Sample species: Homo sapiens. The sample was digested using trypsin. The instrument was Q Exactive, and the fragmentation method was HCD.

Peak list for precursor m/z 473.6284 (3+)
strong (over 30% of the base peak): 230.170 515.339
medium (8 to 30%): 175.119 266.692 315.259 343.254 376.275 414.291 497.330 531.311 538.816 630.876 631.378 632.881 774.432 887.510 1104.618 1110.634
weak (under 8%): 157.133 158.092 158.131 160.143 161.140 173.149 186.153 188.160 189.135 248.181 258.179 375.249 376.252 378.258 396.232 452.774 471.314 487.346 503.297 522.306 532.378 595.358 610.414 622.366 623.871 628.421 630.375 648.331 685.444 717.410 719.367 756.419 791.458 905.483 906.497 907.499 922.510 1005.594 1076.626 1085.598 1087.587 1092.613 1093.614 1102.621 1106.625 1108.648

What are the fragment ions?
230.170 [tag ion], 515.339 [b_3], 266.692 [y_2 2+], 376.275 [y_1], 414.291 [b_2], 774.432 [y_5-NH3], 343.254 [b_1], 538.816 [y_8 2+], 315.259 [a_1], 497.330 [b_3-H2O], 887.510 [b_7], 630.375 [y_3-NH3], 1076.626 [y_8], 685.444 [b_5], 791.458 [y_5], 628.421 [b_4], 503.297 [y_7 2+], 717.410 [y_4-NH3], 487.346 [a_3], 1005.594 [y_7], 258.179 [y_2-NH3 2+], 452.774 [y_6 2+], 396.232 [y_5 2+], 532.378 [y_2], 610.414 [b_4-H2O], 522.306 [b_8 2+]

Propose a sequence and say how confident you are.
(tmt)-IATIGSDRK(tmt)
Match confidence: secure, 99%